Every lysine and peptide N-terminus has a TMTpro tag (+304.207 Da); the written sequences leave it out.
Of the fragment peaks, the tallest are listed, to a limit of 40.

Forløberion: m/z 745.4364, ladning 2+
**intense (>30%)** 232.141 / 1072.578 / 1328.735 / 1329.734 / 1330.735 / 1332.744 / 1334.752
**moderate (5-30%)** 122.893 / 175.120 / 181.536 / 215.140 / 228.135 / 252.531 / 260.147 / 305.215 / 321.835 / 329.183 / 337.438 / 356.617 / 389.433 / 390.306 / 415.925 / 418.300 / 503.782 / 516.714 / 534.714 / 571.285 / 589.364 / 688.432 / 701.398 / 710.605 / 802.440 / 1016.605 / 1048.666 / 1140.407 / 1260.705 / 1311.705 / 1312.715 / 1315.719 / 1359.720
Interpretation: LNGVTLNLEGR (high)
Molecular formula: C58[13C]7H113N17[15N]2O20; Calculated monoisotopic mass: 1488.8585 Da; Mass error: -0.2 ppm; Intensity explained: 32%; Bond coverage: 7 of 10; Source protein: Contactin-associated protein 1 (Cntnap1, O54991); Protein positions: 937-947; Precursor neutral mass: 1488.858 Da
Identified fragments:
y1: 175.120
y2: 232.141
intact tag: 305.215
int. TLN: 329.183
a1: 390.306
b1: 418.300
y5-NH3: 571.285
b3: 589.364
b4: 688.432
y6: 701.398
y7: 802.440
b7: 1016.605
y10: 1072.578

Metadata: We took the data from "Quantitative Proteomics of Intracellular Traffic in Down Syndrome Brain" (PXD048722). Source species: Mus musculus. The sample: strain: Ts65Dn x B6C3F1 offspring; material: cerebral cortex synaptic fraction; extract: Triton-insoluble synaptic fraction. Proteins were digested with trypsin. Instrument used: Orbitrap Fusion.